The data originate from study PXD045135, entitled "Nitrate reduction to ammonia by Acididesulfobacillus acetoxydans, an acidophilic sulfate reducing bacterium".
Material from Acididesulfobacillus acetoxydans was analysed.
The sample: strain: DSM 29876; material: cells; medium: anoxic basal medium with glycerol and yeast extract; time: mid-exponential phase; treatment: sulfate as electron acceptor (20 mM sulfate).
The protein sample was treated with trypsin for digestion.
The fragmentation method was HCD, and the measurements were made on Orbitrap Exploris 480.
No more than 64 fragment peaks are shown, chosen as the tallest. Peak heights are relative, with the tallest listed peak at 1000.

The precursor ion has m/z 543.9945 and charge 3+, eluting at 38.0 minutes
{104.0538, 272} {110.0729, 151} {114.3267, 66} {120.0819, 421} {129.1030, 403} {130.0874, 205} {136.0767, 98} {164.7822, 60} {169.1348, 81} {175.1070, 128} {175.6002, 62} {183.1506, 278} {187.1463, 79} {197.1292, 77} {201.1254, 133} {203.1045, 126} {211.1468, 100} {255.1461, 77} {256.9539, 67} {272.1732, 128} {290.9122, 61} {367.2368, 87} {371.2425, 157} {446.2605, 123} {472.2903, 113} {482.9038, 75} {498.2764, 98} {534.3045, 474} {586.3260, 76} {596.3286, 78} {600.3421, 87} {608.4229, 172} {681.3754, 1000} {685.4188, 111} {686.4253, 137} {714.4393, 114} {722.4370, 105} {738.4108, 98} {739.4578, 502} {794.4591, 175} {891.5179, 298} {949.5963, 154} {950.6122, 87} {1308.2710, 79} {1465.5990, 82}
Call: KLPVLGMPIFYVPR (confident, 99%)
Elemental formula: C80H128N18O16S
Precursor error: +8.6 ppm
Explained intensity: 59%
Cleavages seen: 6 of 13
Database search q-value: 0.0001
Protein match: FemABX peptidyl transferase family profile (DEACI_0382, A0A8S0Y1P3)
Organism: Acididesulfobacillus acetoxydans
Identified fragments:
{104.0538, 272}(imm M) {110.0729, 151}(unknown) {114.3267, 66}(unknown) {120.0819, 421}(imm F) {129.1030, 403}(unknown) {130.0874, 205}(unknown) {136.0767, 98}(imm Y) {164.7822, 60}(unknown) {169.1348, 81}(int PV-CO) {175.1070, 128}(unknown) {175.6002, 62}(unknown) {183.1506, 278}(unknown) {187.1463, 79}(unknown) {197.1292, 77}(int PV) {201.1254, 133}(unknown) {203.1045, 126}(unknown) {211.1468, 100}(b4-NH3 2+) {255.1461, 77}(y2-NH3) {256.9539, 67}(unknown) {272.1732, 128}(y2) {290.9122, 61}(unknown) {367.2368, 87}(int PVLG) {371.2425, 157}(y3) {446.2605, 123}(y7 2+) {472.2903, 113}(unknown) {482.9038, 75}(unknown) {498.2764, 98}(int PVLGM) {534.3045, 474}(y4) {586.3260, 76}(unknown) {596.3286, 78}(unknown) {600.3421, 87}(unknown) {608.4229, 172}(unknown) {681.3754, 1000}(y5) {685.4188, 111}(unknown) {686.4253, 137}(unknown) {714.4393, 114}(unknown) {722.4370, 105}(b7-NH3) {738.4108, 98}(unknown) {739.4578, 502}(b7) {794.4591, 175}(y6) {891.5179, 298}(y7) {949.5963, 154}(b9) {950.6122, 87}(unknown) {1308.2710, 79}(unknown) {1465.5990, 82}(unknown)